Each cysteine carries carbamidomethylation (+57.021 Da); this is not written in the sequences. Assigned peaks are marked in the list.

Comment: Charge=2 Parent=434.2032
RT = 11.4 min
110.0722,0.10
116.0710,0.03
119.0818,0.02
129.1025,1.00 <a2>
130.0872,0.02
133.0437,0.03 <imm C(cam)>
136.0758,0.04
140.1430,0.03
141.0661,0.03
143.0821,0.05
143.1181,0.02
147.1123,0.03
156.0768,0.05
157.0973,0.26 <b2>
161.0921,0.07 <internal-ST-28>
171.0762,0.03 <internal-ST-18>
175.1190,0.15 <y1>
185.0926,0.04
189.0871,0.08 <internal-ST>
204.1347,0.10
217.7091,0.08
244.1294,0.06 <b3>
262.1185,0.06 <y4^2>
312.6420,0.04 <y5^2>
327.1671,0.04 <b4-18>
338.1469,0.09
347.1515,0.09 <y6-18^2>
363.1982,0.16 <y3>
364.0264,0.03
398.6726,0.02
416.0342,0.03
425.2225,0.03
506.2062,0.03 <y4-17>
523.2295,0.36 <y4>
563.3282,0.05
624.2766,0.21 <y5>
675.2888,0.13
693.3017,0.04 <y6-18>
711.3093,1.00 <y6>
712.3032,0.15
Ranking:
  GVSTCSTR	99%
Mods: only the fixed ones | Theoretical neutral mass: 866.3916 Da | Precursor mass error: +0.3 ppm | Matched intensity: 76% | Bond coverage: 5 of 7 | Source protein: Keratin, type I cytoskeletal 13 (KRT13, P13646) | Residues: 28-35 | Protein's organism: Homo sapiens | Observed mass: 866.392 Da

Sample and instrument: The sample was taken from Homo sapiens. Protease used: trypsin. The spectra come from Q Exactive, and fragmentation was by HCD.